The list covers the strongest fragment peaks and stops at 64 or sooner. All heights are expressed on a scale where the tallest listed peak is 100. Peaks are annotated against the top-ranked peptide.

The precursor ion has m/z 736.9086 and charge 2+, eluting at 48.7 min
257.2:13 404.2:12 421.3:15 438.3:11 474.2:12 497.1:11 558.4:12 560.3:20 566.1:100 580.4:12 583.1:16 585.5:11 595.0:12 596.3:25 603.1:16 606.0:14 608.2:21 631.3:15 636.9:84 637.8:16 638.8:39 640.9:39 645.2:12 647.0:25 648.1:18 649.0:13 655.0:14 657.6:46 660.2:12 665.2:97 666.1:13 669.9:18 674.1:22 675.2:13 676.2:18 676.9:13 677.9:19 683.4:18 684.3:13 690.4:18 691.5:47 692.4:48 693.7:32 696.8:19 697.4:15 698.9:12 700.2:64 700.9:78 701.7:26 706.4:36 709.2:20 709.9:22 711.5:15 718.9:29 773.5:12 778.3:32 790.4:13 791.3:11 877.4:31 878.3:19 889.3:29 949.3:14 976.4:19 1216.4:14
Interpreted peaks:
* 566.1 = y4
* 665.2 = y5
* 778.3 = y6
* 877.4 = y7
* 976.4 = y8
* 636.9 = y11++
* 497.1 = b5
* 596.3 = b6
* 790.4 = b8-H2O
* 666.1 = y5 M+1
* 878.3 = y7 M+1
Best candidate: SLPAQVVLVPH(+57.02)QQ
Assignment confidence: more likely than not

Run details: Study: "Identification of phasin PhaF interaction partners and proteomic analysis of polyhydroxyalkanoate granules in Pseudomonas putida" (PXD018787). The specimen is from Pseudomonas putida KT2440. Recorded for this sample: strain: KT2440; material: PHA granules; medium: M63 nitrogen-limited minimal medium with 15 mM sodium octanoate; time: 24 hours; extract: glycerol gradient granule isolation. Peptides were generated by digestion with trypsin. Measured on LTQ Orbitrap Velos (CID). The fragment scans are low resolution (about ±0.5 m/z).